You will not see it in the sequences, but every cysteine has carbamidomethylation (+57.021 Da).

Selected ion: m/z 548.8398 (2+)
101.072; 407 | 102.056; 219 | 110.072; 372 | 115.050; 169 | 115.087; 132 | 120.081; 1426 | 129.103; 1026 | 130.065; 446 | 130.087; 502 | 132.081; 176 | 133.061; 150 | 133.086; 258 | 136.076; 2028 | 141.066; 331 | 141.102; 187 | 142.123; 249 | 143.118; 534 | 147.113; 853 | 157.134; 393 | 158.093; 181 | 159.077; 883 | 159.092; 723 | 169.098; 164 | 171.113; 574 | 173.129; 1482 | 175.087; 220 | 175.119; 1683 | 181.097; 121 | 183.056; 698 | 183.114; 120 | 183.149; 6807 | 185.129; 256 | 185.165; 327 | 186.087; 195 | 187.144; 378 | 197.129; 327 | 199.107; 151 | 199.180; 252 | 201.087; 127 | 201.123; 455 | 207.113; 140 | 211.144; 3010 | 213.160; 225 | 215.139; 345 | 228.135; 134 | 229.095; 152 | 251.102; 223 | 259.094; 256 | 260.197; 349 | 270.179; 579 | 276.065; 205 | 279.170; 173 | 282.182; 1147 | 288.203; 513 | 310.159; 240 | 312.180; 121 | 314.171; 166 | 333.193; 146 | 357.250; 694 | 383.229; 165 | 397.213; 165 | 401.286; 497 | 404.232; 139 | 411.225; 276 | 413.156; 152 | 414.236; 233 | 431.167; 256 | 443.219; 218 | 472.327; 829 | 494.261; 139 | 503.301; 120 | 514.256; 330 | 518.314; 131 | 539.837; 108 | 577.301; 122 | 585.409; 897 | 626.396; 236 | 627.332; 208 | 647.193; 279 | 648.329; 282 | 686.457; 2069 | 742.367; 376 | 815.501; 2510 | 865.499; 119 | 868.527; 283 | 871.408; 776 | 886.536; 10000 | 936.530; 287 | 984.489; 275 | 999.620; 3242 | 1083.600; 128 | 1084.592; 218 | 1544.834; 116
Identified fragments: 175.119 -> y1, 288.203 -> y2, 401.286 -> y3, 472.327 -> y4, 585.409 -> y5, 686.457 -> y6, 815.501 -> y7, 886.536 -> y8, 999.620 -> y9, 211.144 -> b2, 282.182 -> b3, 411.225 -> b4, 158.093 -> y1-NH3, 868.527 -> y8-H2O, 494.261 -> b5-H2O, 183.149 -> a2, 383.229 -> a4, 539.837 -> precursor-H2O++, 157.134 -> internal LA-CO, 185.129 -> internal LA, 187.144 -> internal TL-CO, 197.129 -> internal TL-H2O, 201.087 -> internal AE, 215.139 -> internal TL, 314.171 -> internal LAE, 102.056 -> E immonium
First choice: PLAETLALLR [0.99]
Modified residues: none
Chemical formula: C50H89N13O14
Calculated monoisotopic mass: 1095.6652 Da
Precursor mass error: -0.1 ppm
Observed mass: 1095.665 Da

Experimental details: The origin of the sample is Trypanosoma brucei. Sample details: material: cells; time: bloodstream form. Peptides were produced with trypsin as the protease. MS used: Q Exactive. Fragment peaks have been charge-reduced to 1+ wherever their charge could be determined.